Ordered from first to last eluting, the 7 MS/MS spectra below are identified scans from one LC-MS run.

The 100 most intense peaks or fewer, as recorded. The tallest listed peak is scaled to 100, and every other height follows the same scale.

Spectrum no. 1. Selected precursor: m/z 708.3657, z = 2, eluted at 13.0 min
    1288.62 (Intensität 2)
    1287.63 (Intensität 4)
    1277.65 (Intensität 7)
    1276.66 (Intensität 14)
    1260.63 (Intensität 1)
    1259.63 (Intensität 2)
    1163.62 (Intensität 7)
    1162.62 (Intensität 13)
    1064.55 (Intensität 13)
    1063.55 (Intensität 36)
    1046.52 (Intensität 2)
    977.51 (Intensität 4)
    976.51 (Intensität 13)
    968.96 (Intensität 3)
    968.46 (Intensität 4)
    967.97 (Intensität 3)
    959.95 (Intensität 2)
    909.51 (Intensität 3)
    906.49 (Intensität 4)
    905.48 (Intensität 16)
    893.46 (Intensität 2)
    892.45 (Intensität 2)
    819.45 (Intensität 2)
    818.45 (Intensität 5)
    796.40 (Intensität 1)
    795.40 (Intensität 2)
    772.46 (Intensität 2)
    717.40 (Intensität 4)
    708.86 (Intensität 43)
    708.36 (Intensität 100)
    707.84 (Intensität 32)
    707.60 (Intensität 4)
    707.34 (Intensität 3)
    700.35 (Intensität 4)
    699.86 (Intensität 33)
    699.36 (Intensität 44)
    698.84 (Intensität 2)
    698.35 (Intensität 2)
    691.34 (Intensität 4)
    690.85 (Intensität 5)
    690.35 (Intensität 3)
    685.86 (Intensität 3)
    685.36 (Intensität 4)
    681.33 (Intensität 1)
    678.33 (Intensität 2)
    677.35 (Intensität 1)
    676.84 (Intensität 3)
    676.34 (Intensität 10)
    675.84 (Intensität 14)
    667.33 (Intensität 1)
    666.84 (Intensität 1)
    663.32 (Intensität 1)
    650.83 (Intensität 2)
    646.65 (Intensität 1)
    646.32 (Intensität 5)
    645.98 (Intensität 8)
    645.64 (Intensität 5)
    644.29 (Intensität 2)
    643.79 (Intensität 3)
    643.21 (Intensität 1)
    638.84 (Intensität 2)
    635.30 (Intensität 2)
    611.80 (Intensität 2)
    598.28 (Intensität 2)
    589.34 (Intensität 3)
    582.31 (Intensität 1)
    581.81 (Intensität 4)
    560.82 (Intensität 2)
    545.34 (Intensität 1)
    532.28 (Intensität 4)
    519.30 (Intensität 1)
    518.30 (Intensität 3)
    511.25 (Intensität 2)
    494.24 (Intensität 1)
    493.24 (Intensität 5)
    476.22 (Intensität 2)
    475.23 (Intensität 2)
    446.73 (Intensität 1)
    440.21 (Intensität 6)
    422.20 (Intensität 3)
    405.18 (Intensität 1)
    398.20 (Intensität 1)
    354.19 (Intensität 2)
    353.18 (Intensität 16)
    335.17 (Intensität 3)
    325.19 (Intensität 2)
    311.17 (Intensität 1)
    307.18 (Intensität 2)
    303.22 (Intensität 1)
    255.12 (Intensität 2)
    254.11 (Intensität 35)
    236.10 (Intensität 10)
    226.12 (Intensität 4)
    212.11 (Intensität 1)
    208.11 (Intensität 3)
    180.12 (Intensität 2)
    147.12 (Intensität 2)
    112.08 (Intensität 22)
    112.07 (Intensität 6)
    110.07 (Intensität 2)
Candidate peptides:
1. [Acetyl]-PNVSASTQASRQK (prob. 99%)
Measured neutral mass: 1414.717 Da
Fragment annotation: a1 112.08, a2 226.12, b2-H2O 236.10, b2 254.11, b2 isotope 255.12, a3 325.19, b3-H2O 335.17, b3 353.18, b3 isotope 354.19, b4-H2O 422.20, b4 440.21, b5-H2O 493.24, b5-H2O isotope 494.24, b5 511.25, y4 518.30, y10²⁺ 532.28, y11²⁺ 581.81, y11²⁺ isotope 582.31, y5 589.34, b6 598.28, y12²⁺ 638.84, precursor-H2O²⁺ 699.36, precursor-H2O²⁺ isotope 699.86, precursor²⁺ 708.36, precursor²⁺ isotope 708.86, y6 717.40, y7 818.45, y7 isotope 819.45, y8 905.48, y8 isotope 906.49, y9 976.51, y9 isotope 977.51, y10-NH3 1046.52, y10 1063.55, y10 isotope 1064.55, y11 1162.62, y11 isotope 1163.62, y12-NH3 1259.63, y12-NH3 isotope 1260.63, y12 1276.66, y12 isotope 1277.65

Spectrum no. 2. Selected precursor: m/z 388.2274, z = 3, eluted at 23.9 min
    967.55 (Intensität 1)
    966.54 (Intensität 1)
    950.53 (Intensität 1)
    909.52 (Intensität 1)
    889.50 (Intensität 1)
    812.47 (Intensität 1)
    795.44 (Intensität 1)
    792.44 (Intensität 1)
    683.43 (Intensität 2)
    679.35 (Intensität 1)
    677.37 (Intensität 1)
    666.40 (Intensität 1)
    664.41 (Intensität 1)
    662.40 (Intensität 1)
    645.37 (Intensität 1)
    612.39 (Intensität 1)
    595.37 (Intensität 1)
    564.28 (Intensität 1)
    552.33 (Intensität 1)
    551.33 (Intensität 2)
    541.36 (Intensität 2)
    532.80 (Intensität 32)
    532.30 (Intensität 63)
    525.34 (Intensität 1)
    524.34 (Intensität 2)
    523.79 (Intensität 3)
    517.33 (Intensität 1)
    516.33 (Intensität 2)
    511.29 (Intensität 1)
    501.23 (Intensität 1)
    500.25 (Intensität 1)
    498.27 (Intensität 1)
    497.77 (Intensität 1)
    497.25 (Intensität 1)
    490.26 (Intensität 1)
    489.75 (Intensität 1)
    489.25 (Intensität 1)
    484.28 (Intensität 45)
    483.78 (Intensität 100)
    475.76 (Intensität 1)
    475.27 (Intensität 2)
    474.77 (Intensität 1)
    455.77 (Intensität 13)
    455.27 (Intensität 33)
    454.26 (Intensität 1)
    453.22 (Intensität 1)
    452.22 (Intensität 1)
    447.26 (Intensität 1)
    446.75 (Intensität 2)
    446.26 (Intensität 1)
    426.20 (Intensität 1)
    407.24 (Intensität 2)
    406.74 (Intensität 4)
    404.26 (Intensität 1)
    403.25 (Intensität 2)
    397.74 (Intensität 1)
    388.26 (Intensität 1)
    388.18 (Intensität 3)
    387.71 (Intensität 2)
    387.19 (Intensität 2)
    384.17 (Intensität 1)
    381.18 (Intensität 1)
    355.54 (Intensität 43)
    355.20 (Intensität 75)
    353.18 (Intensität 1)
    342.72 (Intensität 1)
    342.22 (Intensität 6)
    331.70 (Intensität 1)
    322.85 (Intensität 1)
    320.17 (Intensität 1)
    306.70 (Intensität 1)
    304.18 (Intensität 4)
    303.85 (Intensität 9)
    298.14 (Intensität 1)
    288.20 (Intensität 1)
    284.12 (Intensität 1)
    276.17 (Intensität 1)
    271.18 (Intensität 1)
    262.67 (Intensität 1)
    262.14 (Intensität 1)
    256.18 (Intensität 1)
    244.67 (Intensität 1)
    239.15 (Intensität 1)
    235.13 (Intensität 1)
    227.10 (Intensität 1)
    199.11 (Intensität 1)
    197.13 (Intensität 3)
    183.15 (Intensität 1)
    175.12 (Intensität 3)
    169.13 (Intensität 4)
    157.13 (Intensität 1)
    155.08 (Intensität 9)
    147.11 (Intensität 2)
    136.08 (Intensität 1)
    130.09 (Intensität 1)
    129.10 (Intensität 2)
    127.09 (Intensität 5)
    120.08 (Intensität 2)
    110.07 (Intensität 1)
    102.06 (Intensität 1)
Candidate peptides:
1. VPGPEAAPRLR (prob. 99%)
Measured neutral mass: 1161.660 Da
Fragment annotation: imm. E 102.06, internal PG-CO 127.09, internal PG 155.08, a2 169.13, y1 175.12, b2 197.13, internal PE-CO 199.11, internal PE 227.10, y4-NH3²⁺ 262.67, y4²⁺ 271.18, internal GPE 284.12, y2 288.20, internal PEA 298.14, y8³⁺ 303.85, y8³⁺ isotope 304.18, y5²⁺ 306.70, y9³⁺ 322.85, y6²⁺ 342.22, y6²⁺ isotope 342.72, y10³⁺ 355.20, y10³⁺ isotope 355.54, internal PGPE 381.18, y7-H2O²⁺ 397.74, y7²⁺ 406.74, y7²⁺ isotope 407.24, y8-H2O²⁺ 446.26, y8-NH3²⁺ 446.75, y8-NH3²⁺ isotope 447.26, internal PGPEA 452.22, internal PGPEA isotope 453.22, y8²⁺ 455.27, y8²⁺ isotope 455.77, y9-H2O²⁺ 474.77, y9-NH3²⁺ 475.27, y9²⁺ 483.78, y9²⁺ isotope 484.28, y10-NH3²⁺ 523.79, y10²⁺ 532.30, y10²⁺ isotope 532.80, y4 541.36, y5-NH3 595.37, y5 612.39, y6-NH3 666.40, y6 683.43, y7-NH3 795.44, y7 812.47, y8 909.52, y9 966.54, y9 isotope 967.55

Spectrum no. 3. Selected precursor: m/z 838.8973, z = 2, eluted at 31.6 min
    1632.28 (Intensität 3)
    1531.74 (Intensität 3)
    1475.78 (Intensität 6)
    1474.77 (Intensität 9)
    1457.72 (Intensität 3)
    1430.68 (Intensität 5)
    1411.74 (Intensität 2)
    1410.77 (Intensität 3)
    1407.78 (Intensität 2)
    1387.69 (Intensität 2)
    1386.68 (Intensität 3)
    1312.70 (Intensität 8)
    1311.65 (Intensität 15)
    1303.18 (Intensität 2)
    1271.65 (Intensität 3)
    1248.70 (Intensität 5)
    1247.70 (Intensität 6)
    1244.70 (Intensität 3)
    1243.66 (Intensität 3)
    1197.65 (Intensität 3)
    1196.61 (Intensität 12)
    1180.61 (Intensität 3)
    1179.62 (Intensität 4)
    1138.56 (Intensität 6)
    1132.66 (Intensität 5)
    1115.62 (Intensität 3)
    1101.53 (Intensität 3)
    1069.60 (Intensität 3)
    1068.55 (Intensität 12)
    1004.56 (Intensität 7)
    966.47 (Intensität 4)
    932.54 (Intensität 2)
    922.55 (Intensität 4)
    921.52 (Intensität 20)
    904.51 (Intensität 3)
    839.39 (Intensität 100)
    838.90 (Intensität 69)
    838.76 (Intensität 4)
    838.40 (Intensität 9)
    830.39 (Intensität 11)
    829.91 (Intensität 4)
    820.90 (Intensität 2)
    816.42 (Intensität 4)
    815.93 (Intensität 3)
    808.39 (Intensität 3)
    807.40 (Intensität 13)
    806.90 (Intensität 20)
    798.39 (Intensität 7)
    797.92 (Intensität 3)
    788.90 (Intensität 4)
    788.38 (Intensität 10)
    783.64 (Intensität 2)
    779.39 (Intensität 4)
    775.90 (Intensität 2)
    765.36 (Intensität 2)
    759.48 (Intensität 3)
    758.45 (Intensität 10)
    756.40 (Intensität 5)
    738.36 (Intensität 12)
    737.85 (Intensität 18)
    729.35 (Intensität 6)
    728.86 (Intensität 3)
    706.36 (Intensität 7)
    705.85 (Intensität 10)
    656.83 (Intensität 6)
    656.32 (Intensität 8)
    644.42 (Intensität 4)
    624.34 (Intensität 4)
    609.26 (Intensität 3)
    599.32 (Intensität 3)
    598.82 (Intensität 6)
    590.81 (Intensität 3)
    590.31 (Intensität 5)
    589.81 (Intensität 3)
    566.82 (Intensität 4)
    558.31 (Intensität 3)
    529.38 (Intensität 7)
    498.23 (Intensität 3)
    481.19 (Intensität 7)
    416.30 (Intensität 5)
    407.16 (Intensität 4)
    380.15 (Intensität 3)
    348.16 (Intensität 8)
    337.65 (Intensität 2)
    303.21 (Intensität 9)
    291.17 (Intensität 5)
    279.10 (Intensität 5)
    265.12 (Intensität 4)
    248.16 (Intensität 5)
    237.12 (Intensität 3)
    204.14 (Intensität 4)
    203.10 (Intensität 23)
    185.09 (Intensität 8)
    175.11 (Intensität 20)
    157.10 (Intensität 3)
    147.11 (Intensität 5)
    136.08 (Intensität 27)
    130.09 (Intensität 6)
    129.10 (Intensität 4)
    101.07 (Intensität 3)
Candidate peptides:
1. TTYDQM[Oxidation]YNDLLRK (prob. 99%)
Measured neutral mass: 1675.780 Da
Fragment annotation: imm. Q 101.07, y1-H2O 129.10, y1-NH3 130.09, imm. Y 136.08, y1 147.11, a2 175.11, b2-H2O 185.09, b2 203.10, internal TY-CO 237.12, internal TY 265.12, internal YD 279.10, y2 303.21, b3-H2O 348.16, internal TYD 380.15, internal YDQ 407.16, y3 416.30, b4 481.19, y4 529.38, y9-H2O²⁺ 589.81, y9²⁺ 598.82, y9²⁺ isotope 599.32, y10²⁺ 656.32, y11-CH4SO²⁺ 705.85, y11-CH4SO²⁺ isotope 706.36, y11²⁺ 737.85, y11²⁺ isotope 738.36, y6 758.45, y12²⁺ 788.38, precursor-CH4SO²⁺ 806.90, precursor-CH4SO²⁺ isotope 807.40, precursor-H2O²⁺ 829.91, precursor-NH3²⁺ 830.39, precursor²⁺ 838.90, precursor²⁺ isotope 839.39, y7 921.52, y8-CH4SO 1004.56, y8 1068.55, y9 1196.61, y10 1311.65

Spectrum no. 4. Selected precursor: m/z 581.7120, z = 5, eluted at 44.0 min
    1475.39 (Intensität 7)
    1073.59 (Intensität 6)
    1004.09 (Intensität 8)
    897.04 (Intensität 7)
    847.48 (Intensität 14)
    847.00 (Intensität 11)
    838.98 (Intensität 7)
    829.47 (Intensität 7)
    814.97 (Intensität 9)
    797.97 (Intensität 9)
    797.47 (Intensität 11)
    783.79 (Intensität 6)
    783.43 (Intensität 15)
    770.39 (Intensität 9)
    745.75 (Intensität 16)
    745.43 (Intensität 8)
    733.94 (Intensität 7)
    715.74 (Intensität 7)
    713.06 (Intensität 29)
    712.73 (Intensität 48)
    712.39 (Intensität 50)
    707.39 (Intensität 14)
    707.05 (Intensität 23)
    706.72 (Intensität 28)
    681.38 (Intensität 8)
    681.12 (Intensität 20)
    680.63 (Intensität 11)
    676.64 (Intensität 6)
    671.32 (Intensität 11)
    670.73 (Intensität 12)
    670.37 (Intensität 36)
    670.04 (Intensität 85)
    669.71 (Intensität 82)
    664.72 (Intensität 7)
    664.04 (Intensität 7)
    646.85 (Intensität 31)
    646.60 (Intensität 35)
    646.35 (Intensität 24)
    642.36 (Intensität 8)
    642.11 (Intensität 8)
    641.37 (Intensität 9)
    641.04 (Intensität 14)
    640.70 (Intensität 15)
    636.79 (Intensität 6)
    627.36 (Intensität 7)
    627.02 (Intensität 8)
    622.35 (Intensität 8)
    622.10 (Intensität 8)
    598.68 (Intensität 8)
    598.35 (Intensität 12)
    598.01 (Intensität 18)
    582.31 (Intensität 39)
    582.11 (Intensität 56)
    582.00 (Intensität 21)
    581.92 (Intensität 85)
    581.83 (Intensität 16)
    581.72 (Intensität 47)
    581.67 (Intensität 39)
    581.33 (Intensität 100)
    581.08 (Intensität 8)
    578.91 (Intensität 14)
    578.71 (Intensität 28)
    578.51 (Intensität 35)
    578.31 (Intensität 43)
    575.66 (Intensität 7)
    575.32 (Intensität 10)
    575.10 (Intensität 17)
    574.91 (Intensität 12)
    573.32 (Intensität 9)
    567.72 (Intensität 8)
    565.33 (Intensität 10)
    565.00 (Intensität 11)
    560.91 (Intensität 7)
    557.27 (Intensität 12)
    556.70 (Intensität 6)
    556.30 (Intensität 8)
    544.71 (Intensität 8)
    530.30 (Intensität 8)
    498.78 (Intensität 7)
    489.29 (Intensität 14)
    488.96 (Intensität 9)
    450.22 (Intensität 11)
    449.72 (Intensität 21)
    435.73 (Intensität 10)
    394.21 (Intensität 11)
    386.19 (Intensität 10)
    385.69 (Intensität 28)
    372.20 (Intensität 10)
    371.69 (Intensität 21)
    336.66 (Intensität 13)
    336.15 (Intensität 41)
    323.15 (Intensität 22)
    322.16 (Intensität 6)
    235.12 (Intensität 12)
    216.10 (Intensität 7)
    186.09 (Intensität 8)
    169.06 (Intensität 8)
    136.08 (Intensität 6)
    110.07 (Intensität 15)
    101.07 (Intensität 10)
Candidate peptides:
1. ANHPHNVQSQVVEAFIRWRQRFGK (prob. 90%)
Measured neutral mass: 2903.524 Da
Fragment annotation: imm. Q 101.07, imm. H 110.07, b2-NH3 169.06, b2 186.09, b3 323.15, b6²⁺ 336.15, b6²⁺ isotope 336.66, b7²⁺ 385.69, b7²⁺ isotope 386.19, b8²⁺ 449.72, b8²⁺ isotope 450.22, y11³⁺ 488.96, y11³⁺ isotope 489.29, b10²⁺ 557.27, precursor-NH3⁵⁺ 578.31, precursor-NH3⁵⁺ isotope 578.51, precursor-NH3⁵⁺ 2nd isotope 578.71, precursor-NH3⁵⁺ 3rd isotope 578.91, y14³⁺ 598.01, y15³⁺ 640.70, y16³⁺ 669.71, y16³⁺ isotope 670.04, y16³⁺ 2nd isotope 670.37, y17³⁺ 712.39, y17³⁺ isotope 712.73, y17³⁺ 2nd isotope 713.06, y18³⁺ 745.43, y19³⁺ 783.43

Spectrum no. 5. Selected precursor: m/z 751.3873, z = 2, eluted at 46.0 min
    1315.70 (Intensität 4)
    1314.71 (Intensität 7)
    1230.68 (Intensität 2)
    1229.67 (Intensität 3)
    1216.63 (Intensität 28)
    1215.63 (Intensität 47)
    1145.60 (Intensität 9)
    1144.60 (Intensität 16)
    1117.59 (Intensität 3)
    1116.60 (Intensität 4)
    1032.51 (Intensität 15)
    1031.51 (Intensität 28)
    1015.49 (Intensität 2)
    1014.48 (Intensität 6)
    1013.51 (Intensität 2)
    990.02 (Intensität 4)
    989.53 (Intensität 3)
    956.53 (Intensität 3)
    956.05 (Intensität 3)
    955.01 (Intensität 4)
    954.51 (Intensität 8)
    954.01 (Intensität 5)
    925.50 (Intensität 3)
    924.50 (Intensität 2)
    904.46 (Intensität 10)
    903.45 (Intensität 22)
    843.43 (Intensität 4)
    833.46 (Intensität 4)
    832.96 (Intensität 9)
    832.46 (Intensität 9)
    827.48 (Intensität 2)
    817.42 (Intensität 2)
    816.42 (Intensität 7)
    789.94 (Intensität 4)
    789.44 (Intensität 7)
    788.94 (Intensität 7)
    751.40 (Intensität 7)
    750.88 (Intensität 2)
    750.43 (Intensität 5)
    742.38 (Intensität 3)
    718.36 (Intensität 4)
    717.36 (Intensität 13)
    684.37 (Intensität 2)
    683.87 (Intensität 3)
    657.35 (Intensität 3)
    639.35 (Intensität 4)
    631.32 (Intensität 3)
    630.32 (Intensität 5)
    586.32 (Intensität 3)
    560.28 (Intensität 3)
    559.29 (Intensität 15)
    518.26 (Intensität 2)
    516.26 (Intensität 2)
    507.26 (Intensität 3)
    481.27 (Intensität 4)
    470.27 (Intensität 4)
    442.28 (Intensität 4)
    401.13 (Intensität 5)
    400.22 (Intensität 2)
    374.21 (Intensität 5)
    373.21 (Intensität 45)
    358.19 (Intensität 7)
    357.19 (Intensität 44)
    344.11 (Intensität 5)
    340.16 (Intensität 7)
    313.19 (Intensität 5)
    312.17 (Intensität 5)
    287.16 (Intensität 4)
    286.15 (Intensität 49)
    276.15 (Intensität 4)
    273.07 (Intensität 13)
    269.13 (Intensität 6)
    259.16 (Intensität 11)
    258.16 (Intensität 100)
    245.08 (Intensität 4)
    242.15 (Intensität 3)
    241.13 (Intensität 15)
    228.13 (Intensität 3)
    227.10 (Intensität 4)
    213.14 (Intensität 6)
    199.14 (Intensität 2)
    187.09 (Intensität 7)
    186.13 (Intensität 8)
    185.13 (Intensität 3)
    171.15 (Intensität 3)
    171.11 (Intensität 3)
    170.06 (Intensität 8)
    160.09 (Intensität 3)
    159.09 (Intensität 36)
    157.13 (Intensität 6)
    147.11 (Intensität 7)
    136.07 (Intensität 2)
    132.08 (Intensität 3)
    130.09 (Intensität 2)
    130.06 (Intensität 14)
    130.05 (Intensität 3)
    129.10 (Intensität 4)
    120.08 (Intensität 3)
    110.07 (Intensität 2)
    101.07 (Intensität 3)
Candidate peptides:
1. WVAIQSVSAWPEK as its M+1 isotope (prob. 90%)
Measured neutral mass: 1500.760 Da (M+1 peak)
Fragment annotation: imm. Q 101.07, y1-H2O 129.10, y1-NH3 130.09, y1 147.11, internal AI-CO 157.13, imm. W 159.09, imm. W isotope 160.09, internal VA 171.11, internal AI 185.13, internal PE 227.10, a2 258.16, a2 isotope 259.16, y2 276.15, b2 286.15, b2 isotope 287.16, internal AIQ 313.19, b3 357.19, b3 isotope 358.19, y3 373.21, y3 isotope 374.21, internal AIQS 400.22, a4 442.28, b4 470.27, y9-H2O²⁺ 507.26, y9²⁺ 516.26, y4 559.29, y4 isotope 560.28, y5 630.32, y6 717.36, y6 isotope 718.36, precursor-NH3²⁺ 742.38, y7 816.42, y7 isotope 817.42, y8 903.45, y8 isotope 904.46, b9-H2O 924.50, b9-H2O isotope 925.50, y9-H2O 1013.51, y9-NH3 1014.48, y9-NH3 isotope 1015.49, y9 1031.51, y9 isotope 1032.51, y10 1144.60, y10 isotope 1145.60, y11 1215.63, y11 isotope 1216.63, y12 1314.71

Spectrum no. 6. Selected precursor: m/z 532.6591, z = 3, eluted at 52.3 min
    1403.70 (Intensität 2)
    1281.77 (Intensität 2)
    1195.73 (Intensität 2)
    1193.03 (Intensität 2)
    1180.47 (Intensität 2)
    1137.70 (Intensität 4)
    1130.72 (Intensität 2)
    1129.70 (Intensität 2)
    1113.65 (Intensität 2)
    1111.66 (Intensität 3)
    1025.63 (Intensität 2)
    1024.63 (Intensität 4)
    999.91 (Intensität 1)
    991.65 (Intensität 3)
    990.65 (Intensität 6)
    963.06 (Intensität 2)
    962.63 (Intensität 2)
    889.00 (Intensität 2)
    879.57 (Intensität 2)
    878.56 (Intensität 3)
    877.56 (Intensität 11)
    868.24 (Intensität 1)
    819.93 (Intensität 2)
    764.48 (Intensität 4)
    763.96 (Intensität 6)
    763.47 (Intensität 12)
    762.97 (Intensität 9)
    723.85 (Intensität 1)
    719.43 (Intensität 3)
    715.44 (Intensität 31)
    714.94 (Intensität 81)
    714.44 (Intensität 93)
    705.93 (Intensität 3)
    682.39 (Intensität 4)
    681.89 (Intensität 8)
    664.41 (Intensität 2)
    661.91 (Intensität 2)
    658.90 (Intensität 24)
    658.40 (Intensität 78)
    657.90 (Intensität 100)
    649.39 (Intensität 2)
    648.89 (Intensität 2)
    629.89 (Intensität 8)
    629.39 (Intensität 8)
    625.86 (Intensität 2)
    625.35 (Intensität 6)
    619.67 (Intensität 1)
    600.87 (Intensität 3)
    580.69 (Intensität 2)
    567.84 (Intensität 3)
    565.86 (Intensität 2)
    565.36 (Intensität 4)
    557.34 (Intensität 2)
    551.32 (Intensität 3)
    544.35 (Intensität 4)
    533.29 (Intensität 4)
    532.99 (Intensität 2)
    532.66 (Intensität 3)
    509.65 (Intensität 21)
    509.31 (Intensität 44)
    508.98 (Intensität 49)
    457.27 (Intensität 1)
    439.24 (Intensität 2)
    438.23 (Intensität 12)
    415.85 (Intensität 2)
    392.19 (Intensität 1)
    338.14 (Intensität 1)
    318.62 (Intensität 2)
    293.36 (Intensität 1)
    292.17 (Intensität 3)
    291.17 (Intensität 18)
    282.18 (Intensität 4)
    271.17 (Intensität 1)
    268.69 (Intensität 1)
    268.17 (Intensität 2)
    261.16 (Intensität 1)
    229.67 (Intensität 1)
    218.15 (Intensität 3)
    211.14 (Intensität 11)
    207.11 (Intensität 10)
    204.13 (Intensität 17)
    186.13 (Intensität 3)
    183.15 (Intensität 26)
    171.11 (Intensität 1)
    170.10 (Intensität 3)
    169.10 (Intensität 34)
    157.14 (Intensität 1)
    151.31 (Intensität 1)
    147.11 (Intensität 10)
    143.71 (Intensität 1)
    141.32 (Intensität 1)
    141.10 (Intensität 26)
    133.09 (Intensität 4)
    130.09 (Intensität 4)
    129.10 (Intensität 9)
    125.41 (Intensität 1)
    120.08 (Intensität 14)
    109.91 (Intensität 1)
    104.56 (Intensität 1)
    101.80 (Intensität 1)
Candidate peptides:
1. APLGGAPRLVLLFSGK (prob. 99%)
Measured neutral mass: 1594.955 Da
Fragment annotation: imm. F 120.08, y1-NH3 130.09, a2 141.10, y1 147.11, b2 169.10, internal LG 171.11, internal PL-CO 183.15, y2-H2O 186.13, y2 204.13, internal PL 211.14, internal LF 261.16, internal PLG 268.17, b3 282.18, y3 291.17, y3 isotope 292.17, y4 438.23, y4 isotope 439.24, y15³⁺ 508.98, y15³⁺ isotope 509.31, y15³⁺ 2nd isotope 509.65, y5 551.32, y10²⁺ 565.36, y10²⁺ isotope 565.86, y12²⁺ 629.39, y12²⁺ isotope 629.89, y13-H2O²⁺ 648.89, y13-NH3²⁺ 649.39, y13²⁺ 657.90, y13²⁺ isotope 658.40, y13²⁺ 2nd isotope 658.90, y6 664.41, y14-NH3²⁺ 705.93, y14²⁺ 714.44, y14²⁺ isotope 714.94, y14²⁺ 2nd isotope 715.44, y15²⁺ 762.97, y7 763.47, y7 isotope 764.48, y10 1129.70

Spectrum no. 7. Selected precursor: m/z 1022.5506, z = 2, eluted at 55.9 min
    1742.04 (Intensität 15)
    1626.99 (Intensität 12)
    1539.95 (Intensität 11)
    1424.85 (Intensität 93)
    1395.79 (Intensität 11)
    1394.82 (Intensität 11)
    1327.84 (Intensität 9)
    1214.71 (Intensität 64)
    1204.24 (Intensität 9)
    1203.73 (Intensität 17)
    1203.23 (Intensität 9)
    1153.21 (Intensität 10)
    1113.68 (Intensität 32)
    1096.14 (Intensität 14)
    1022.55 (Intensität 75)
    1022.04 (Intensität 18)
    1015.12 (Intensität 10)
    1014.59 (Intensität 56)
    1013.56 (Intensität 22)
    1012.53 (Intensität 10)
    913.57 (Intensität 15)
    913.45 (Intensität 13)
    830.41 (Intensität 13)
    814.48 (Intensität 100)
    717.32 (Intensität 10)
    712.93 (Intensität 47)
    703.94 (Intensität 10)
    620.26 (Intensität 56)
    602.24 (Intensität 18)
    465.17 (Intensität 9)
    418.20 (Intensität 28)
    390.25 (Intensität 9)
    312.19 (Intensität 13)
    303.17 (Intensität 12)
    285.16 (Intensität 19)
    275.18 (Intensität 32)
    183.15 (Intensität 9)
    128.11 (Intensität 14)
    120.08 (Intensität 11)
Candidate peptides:
1. [Acetyl]-LFDSDPITVTVPVEVSRK (prob. 99%)
Measured neutral mass: 2043.087 Da
Fragment annotation: imm. F 120.08, a1 128.11, a2 275.18, b2-H2O 285.16, b2 303.17, internal PIT 312.19, y3 390.25, b3 418.20, b5-H2O 602.24, b5 620.26, y13²⁺ 712.93, y7 814.48, precursor-H2O²⁺ 1013.56, y9 1014.59, precursor²⁺ 1022.55, y11 1214.71, y13 1424.85

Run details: Species of origin: Homo sapiens. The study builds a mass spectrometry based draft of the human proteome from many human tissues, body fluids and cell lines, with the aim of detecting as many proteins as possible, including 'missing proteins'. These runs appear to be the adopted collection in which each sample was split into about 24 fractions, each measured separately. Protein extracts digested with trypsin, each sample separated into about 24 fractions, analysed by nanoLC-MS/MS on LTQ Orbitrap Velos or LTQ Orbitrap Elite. Proteolytic enzyme: trypsin. The experiment used HCD for fragmentation.